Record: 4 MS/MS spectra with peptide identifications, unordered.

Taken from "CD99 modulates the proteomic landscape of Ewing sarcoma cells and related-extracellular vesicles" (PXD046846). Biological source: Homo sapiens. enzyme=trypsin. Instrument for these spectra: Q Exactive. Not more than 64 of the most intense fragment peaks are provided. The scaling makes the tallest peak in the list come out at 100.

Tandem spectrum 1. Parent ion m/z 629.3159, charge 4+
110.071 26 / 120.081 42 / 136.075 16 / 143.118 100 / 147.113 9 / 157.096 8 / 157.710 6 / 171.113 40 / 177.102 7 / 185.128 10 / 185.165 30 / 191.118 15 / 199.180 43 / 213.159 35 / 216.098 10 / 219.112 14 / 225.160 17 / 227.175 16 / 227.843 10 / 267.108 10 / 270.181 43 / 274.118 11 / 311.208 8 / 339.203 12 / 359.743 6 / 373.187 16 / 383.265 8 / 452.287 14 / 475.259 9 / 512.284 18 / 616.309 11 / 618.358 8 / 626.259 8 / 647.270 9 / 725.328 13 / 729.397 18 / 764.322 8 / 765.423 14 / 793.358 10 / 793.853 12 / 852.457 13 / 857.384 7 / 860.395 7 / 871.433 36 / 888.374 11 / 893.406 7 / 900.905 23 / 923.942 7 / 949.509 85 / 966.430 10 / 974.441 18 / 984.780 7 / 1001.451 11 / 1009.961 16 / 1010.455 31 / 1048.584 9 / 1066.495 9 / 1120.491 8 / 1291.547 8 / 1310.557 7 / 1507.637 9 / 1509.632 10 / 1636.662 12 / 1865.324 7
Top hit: GLVLIAFSQYLQQC(+57.02)PFDEHVK, carrying a sodium ion in place of a proton (+21.982 Da) at an undetermined site [90%]
Fragment assignments: y1 at 147.113 | y4 at 512.284 | y7 at 893.406 | y12(2+) at 793.358 | y13(2+) at 857.384 | y14(2+) at 900.905 | y15(2+) at 974.441 | y16(2+) at 1009.961 | y17(2+) at 1066.495 | b2 at 171.113 | b3 at 270.181 | b4 at 383.265 | y10-18 at 1291.547 | y16-17(2+) at 1001.451 | a2 at 143.118 | immonium H at 110.071 | immonium F at 120.081 | immonium Y at 136.075 | y12(2+) M+1 at 793.853 | y16(2+) M+1 at 1010.455

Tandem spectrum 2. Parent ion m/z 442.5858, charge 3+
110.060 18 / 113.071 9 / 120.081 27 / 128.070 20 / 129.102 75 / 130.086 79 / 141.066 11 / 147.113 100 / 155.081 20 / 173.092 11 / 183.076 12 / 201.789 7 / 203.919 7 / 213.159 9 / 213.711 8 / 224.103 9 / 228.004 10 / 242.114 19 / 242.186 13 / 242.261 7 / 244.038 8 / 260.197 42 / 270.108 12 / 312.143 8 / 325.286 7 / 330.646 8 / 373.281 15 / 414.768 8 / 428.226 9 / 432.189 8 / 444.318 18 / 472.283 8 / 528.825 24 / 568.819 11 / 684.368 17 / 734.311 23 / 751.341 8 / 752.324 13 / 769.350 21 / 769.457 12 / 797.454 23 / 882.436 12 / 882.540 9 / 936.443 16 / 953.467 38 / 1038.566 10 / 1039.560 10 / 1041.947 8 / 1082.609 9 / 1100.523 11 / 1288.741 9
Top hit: (+26.02)-ENLDRDIALLK [90%]
Fragment assignments: y1 at 147.113 | y2 at 260.197 | y3 at 373.281 | y4 at 444.318 | y7(2+) at 414.768 | y8(2+) at 472.283 | y9(2+) at 528.825 | b2 at 270.108 | b6 at 769.350 | b7 at 882.436 | b8 at 953.467 | y1-18 at 129.102 | y1-17 at 130.086 | y2-18 at 242.186 | b6-18 at 751.341 | b6-17 at 752.324 | b8-17 at 936.443 | a1 at 128.070 | a2 at 242.114

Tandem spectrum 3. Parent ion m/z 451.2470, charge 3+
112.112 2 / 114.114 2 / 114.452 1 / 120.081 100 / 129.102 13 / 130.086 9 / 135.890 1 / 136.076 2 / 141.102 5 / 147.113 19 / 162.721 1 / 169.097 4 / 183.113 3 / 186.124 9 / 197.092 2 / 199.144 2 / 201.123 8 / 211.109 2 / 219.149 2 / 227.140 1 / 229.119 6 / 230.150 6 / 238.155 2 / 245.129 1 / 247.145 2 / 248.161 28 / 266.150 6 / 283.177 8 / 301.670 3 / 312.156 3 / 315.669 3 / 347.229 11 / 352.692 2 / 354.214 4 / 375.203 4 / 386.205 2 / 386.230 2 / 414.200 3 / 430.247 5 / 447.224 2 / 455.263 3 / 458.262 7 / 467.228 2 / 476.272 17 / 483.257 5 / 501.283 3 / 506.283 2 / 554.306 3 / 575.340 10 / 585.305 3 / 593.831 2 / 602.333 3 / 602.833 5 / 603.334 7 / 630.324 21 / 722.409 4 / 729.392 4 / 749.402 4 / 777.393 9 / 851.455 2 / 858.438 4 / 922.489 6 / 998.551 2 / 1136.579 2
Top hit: FPK(+57.02)AEFVEVTK [90%]
Fragment assignments: y1 at 147.113 | y2 at 248.161 | y3 at 347.229 | y4 at 476.272 | y5 at 575.340 | y6 at 722.409 | y7 at 851.455 | y8 at 922.489 | y9(2+) at 554.306 | y10(2+) at 602.833 | b2 at 245.129 | b3 at 430.247 | b4 at 501.283 | b5 at 630.324 | b5(2+) at 315.669 | b6 at 777.393 | y1-18 at 129.102 | y1-17 at 130.086 | y2-18 at 230.150 | y4-18 at 458.262 | y10-18(2+) at 593.831 | a5 at 602.333 | a6 at 749.402 | int. VT-18 at 183.113 | int. VT at 201.123 | int. VE-18 at 211.109 | int. FV-28 at 219.149 | int. VE at 229.119 | int. FV at 247.145 | int. PK(+57.02) at 283.177 | int. PK(+57.02)A at 354.214 | int. K(+57.02)AE at 386.205 | int. AEFV at 447.224 | int. PK(+57.02)AE at 483.257 | int. PK(+57.02)AEFV at 729.392 | immonium F at 120.081 | y10(2+) M+1 at 603.334

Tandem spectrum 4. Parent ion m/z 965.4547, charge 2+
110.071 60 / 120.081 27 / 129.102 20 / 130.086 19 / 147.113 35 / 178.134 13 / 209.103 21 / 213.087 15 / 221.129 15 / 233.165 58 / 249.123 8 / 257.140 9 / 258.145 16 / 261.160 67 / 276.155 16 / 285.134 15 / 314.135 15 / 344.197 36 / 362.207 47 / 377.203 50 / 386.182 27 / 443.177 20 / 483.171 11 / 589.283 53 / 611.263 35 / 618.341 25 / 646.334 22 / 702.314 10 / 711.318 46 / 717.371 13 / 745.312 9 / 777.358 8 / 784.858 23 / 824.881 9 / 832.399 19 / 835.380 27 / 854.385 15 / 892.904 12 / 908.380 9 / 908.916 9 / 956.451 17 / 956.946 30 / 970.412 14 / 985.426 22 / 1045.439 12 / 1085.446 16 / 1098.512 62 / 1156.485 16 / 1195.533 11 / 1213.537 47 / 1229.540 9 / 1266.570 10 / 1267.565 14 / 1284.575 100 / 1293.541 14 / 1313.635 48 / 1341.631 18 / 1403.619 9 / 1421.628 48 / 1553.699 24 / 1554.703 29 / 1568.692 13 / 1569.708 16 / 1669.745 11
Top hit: LFTFHADIC(+57.02)TLPDTEK with a sodium ion in place of a proton (+21.982 Da) (unlocalised) [90%]
Fragment assignments: y1 at 147.113 | y2 at 276.155 | y3 at 377.203 | y5 at 611.263 | y8 at 985.426 | y9 at 1098.512 | y10 at 1213.537 | y11 at 1284.575 | y12 at 1421.628 | y12(2+) at 711.318 | y13 at 1568.692 | y13(2+) at 784.858 | y14 at 1669.745 | y14(2+) at 835.380 | y15(2+) at 908.916 | b2 at 261.160 | b3 at 362.207 | b5 at 646.334 | b6 at 717.371 | b7 at 832.399 | b13 at 1553.699 | b13(2+) at 777.358 | y1-18 at 129.102 | y1-17 at 130.086 | y2-18 at 258.145 | y10-18 at 1195.533 | y11-18 at 1266.570 | y12-18 at 1403.619 | y12-18(2+) at 702.314 | b3-18 at 344.197 | a2 at 233.165 | a5 at 618.341 | precursor-18(2+) at 956.451 | precursor-17(2+) at 956.946 | int. HA at 209.103 | int. FT-28 at 221.129 | int. FT at 249.123 | int. FH-28 at 257.140 | int. FH at 285.134 | int. TFH at 386.182 | immonium H at 110.071 | immonium F at 120.081 | y11-18 M+1 at 1267.565 | b13 M+1 at 1554.703